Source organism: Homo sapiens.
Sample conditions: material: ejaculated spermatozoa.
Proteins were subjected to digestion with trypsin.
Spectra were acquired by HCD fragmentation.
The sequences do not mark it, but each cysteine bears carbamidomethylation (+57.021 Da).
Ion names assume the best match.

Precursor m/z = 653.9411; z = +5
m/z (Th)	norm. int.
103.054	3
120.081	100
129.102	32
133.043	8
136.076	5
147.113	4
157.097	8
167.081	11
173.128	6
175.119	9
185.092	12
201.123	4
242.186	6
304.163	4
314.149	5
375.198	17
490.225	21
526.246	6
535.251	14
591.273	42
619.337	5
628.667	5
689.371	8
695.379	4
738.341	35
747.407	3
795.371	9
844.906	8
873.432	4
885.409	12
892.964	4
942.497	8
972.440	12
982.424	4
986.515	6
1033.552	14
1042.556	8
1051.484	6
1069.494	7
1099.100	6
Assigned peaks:
175.119: y1 +R
304.163: y2 +E
375.198: y3 +A
490.225: y4 +D
591.273: y5 +T
738.341: y6 +F
885.409: y7 +F
972.440: y8 +S
1069.494: y9 +P
535.251: y9 2+
242.186: b2 +LK
873.432: b8
986.515: b9 +L
892.964: b16 2+
942.497: b17 2+ +V
628.667: b17 3+
1042.556: b19 2+ +IS
695.379: b19 3+
1099.100: b20 2+ +I
1051.484: y9-H2O
526.246: y9-H2O 2+
1033.552: b19-H2O 2+
157.097: int. PS-CO
167.081: int. PS-H2O
173.128: int. IS-CO
185.092: int. PS
201.123: int. IS
120.081: imm F
133.043: imm C(cam)
Possible identities:
1. LKETSENALKKPVADCVISIPSFFTDAER (very high)
Monoisotopic mass: 3264.6700 Da
Precursor error: -0.3 ppm
Bond coverage: 15 of 28
Organism: Homo sapiens